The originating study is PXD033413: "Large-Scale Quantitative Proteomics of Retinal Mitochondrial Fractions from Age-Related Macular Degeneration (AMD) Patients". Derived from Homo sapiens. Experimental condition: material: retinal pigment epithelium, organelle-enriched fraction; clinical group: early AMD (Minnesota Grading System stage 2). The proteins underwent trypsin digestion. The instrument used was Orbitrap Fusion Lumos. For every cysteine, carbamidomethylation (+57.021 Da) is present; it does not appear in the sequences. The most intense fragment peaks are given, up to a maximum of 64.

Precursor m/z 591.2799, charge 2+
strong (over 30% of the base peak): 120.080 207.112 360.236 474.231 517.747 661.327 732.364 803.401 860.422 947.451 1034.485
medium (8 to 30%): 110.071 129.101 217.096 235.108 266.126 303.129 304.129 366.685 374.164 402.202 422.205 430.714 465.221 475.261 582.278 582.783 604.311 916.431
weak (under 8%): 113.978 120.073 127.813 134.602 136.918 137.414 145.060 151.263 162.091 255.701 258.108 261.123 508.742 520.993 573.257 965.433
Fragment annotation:
360.236 y3
475.261 y4
604.311 y5
661.327 y6
732.364 y7
366.685 y7++
803.401 y8
402.202 y8++
860.422 y9
430.714 y9++
947.451 y10
474.231 y10++
1034.485 y11
517.747 y11++
235.108 b2
422.205 y9-NH3++
465.221 y10-H2O++
508.742 y11-H2O++
217.096 b2-H2O
304.129 b3-H2O
207.112 a2
582.278 parent-H2O++
145.060 int(SG)
258.108 int(AGE)
303.129 int(SSGA)
120.080 Imm-F
582.783 parent-H2O++ iso1
Candidate: FSSGAAGEDKGR (very high)
Modifications: none
Formula: C48H76N16O19
Theoretical neutral mass: 1180.5473 Da
Explained intensity: 86%
Bond coverage: 9 of 11
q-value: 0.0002
Source protein: Lecithin retinol acyltransferase (LRAT, O95237)
Protein positions: 25-36
Measured neutral mass: 1180.545 Da
Residues whose order the peaks leave open: K10-R12